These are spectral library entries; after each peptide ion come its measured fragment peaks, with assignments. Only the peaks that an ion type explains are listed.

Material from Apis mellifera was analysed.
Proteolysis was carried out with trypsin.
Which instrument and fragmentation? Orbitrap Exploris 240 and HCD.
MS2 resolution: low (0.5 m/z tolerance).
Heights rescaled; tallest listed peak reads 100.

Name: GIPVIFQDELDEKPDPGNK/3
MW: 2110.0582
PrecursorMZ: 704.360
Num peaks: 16
143.2 26 a2
147.2 12 y1
171.2 10 b2
240.2 9 a3
243.2 7 y2-H2O
244.2 10 y2-NH3
261.2 16 y2
268.2 5 b3
301.2 6 y3-NH3
318.3 8 y3
397.3 9 y4-H2O
415.3 100 y4
416.3 21 y4 13C
627.3 21 y6
884.5 8 y8
999.6 8 b9 or y9
Match confidence: 99%

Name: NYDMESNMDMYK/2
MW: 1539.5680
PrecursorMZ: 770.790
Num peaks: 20
129.2 23 y1-H2O
136.1 93 Imm-Y
147.2 35 y1
250.2 100 a2
261.2 75 b2-NH3
278.2 44 b2
292.2 14 y2-H2O
310.3 76 y2
375.2 9 b3-H2O
376.2 17 b3-NH3
393.2 34 b3
424.3 20 y3-NH3
441.3 23 y3
556.4 25 y4
687.5 14 y5
888.4 23 y7
889.3 9 y7 13C
1017.5 9 y8
1148.6 9 y9
1263.5 17 y10
Match confidence: 99%

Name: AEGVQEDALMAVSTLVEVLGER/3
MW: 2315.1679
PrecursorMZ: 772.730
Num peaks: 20
173.2 25 a2
175.1 67 y1
201.1 46 b2
240.2 23 b3-H2O
258.2 54 b3
357.2 24 b4
361.2 87 y3
474.3 53 y4
485.3 16 b5
573.3 67 y5
684.4 16 y6-H2O
702.4 80 y6
800.4 23 b8
801.5 100 y7
913.5 48 b9
914.5 81 y8
1015.7 31 y9
1044.5 17 b10
1102.7 41 y10
1115.6 20 b11
Match confidence: 99%

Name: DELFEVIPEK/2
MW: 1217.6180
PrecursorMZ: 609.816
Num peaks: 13
120.2 59 Imm-F
147.2 26 y1
217.2 62 a2
245.2 86 b2
276.2 9 y2
293.2 9 y5²⁺
355.2 9 y3-H2O
358.2 17 b3
373.2 100 y3
374.2 22 y3 13C
486.3 15 y4
714.4 12 y6
861.6 13 y7
Match confidence: 99%